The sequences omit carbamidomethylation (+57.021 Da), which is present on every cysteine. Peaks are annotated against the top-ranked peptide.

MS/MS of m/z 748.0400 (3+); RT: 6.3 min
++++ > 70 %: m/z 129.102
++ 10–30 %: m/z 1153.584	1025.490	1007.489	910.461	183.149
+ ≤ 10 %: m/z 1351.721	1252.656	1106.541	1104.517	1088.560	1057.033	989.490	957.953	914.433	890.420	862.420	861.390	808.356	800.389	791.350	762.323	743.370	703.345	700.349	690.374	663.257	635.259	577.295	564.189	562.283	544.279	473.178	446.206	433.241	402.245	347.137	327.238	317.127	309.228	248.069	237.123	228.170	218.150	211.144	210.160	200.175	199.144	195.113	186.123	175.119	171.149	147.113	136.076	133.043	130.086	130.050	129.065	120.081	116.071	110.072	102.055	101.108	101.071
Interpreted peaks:
  147.113 y1 +K
  218.150 y2 +A
  433.241 y4 +SQ
  562.283 y5 +E
  690.374 y6 +K
  910.461 y8 +YG
  1025.490 y9 +D
  1153.584 y10 +K
  577.295 y10++
  1252.656 y11 +V
  1351.721 y12 +V
  957.953 y17++
  1007.489 y18++ +V
  1057.033 y19++ +V
  228.170 b2 +KV
  327.238 b3 +V
  791.350 b7
  890.420 b8 +V
  989.490 b9 +V
  1088.560 b10 +V
  129.102 y1-H2O
  130.086 y1-NH3
  210.160 b2-H2O
  211.144 b2-NH3
  309.228 b3-H2O
  101.108 a1
  200.175 a2
  171.149 int VV-CO
  186.123 int GK
  199.144 int VV
  248.069 int CS
  317.127 int VGC
  347.137 int SCV
  446.206 int SCVV
  101.071 immonium Q
  102.055 immonium E
  133.043 immonium C(cam)
  136.076 immonium Y
Ranked matches: {"KVVGCSCVVVKDYGKESQAK picked at isotope +1": 0.90}
Formula: C95H161N27O31S2
Calculated mass: 2240.1293 Da
Explained intensity: 76%
Protein's organism: Homo sapiens
Neutral mass: 2241.098 Da (M+1 peak)

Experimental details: Derived from Homo sapiens. Conditions of this sample: strain: primary human umbilical vein endothelial cells (HUVEC); material: cells; extract: nuclear protein fraction; treatment: untreated control; method: Q Exactive, data-dependent label-free. Cleaved with trypsin. The fragments were produced by HCD.